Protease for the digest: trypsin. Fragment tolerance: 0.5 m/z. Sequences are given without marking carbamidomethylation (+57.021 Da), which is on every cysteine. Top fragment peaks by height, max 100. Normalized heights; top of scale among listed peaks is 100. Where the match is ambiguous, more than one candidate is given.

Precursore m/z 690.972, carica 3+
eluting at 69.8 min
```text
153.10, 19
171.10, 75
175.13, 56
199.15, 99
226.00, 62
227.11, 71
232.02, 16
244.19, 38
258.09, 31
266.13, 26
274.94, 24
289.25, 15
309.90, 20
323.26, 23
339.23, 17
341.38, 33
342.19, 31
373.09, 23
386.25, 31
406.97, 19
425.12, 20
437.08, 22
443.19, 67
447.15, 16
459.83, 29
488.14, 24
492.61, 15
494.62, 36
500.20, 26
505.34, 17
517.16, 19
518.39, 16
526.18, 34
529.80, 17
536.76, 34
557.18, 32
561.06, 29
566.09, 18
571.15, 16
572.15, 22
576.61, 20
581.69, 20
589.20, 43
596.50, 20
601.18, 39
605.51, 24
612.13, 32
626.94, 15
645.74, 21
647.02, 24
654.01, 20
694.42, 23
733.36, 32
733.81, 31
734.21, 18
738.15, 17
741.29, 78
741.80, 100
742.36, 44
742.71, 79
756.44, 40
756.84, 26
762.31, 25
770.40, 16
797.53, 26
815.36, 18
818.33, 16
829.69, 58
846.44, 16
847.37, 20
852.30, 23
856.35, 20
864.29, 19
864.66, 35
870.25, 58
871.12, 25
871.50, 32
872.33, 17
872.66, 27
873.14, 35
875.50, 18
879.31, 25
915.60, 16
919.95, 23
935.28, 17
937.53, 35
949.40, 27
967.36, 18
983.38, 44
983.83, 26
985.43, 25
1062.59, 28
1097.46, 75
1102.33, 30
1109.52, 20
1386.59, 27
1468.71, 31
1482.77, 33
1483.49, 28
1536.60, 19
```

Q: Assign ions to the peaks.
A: 175.13 [y1] | 612.13 [y4] | 741.29 [y5] | 870.25 [y6] | 983.38 [y7] | 1097.46 [y8] | 1482.77 [y11] | 741.80 [y11^2] | 815.36 [y12^2] | 985.43 [y15^2] | 199.15 [b2] | 589.20 [b5] | 846.44 [b7] | 601.18 [b10^2] | 852.30 [y6-H2O] | 425.12 [b4-NH3] | 571.15 [b5-H2O] | 171.10 [a2] | 818.33 [a7] | 871.12 [y6 iso1]

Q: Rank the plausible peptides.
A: TPENFPCKNLEENYCR
Confidence: almost certain, 99%

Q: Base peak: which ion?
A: What appears at m/z 741.80 is y11^2, namely the last 11 residues (PCKNLEENYCR), charge 2+.